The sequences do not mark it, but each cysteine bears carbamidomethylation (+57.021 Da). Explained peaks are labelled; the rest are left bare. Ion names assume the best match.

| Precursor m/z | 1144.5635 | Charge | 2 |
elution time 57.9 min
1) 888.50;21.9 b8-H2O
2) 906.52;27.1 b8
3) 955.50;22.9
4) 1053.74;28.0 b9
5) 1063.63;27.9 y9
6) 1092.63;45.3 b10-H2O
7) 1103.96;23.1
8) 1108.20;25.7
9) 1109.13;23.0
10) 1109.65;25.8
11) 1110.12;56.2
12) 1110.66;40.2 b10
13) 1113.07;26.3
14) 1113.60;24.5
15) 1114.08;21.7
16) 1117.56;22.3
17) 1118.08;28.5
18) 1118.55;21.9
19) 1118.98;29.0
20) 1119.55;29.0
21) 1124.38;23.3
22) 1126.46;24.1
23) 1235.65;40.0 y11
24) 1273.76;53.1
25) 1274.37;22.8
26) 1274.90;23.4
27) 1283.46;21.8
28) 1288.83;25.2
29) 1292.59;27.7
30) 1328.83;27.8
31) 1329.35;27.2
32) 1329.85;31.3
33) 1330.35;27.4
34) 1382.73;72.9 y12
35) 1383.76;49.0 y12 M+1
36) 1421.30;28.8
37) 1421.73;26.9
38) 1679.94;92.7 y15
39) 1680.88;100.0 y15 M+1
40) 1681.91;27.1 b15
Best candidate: GYFIQPTVFGDVQDNM(ox)TIAR
ID confidence: 0.90
Chemical formula: C102H154N26O32S | Calculated monoisotopic mass: 2287.0943 Da | Explained intensity: 43% | Bond coverage: 6 of 19

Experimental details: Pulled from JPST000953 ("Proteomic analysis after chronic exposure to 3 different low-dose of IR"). Experimental condition: organism: Oryzias latipes; material: whole body. Digestion of the proteins employed trypsin. MS2 resolution: low (0.5 m/z tolerance).